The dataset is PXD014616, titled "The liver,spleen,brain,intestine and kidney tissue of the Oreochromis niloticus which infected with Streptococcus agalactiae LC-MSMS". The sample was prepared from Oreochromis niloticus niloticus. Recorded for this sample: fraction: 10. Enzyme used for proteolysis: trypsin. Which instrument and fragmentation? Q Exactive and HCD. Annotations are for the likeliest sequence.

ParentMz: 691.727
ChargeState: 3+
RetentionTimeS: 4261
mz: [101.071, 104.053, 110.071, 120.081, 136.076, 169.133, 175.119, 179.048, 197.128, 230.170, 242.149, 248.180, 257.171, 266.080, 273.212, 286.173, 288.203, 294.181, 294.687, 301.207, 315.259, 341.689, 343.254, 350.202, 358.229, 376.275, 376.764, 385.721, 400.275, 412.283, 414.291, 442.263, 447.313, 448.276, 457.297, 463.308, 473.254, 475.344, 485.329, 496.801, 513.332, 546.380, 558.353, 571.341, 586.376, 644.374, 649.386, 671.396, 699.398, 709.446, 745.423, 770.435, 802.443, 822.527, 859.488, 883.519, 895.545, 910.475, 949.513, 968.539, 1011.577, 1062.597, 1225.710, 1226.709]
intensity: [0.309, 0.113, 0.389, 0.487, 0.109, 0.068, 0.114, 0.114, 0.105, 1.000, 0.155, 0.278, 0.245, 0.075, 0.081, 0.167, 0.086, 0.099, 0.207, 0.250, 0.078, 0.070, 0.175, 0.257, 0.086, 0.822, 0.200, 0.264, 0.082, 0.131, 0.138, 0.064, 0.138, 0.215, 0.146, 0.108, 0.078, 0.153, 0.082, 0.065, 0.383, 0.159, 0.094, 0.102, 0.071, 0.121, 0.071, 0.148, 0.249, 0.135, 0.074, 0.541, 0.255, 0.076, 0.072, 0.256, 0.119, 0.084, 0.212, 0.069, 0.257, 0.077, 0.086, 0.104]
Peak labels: 376.28 -> y1, 513.33 -> y2, 257.17 -> y2²⁺, 644.37 -> y3, 745.42 -> y4, 802.44 -> y5, 949.51 -> y6, 1062.60 -> y7, 343.25 -> b1, 457.30 -> b2, 571.34 -> b3, 699.40 -> b4, 770.44 -> b5, 883.52 -> b6, 1011.58 -> b7, 315.26 -> a1, 242.15 -> int(LQ), 101.07 -> imm(Q), 104.05 -> imm(M), 110.07 -> imm(H), 120.08 -> imm(F), 230.17 -> whole tag
Leading candidate: (tmt)-INNQALQLFGTMHK(tmt) (99%)
Elemental formula: C87[13C]8H155N23[15N]2O24S | Explained intensity: 55% | Backbone bonds with an ion: 13 of 13 | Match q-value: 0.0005 | Source protein: Uncharacterized LOC100711401 (LOC100711401, A0A669BBZ5)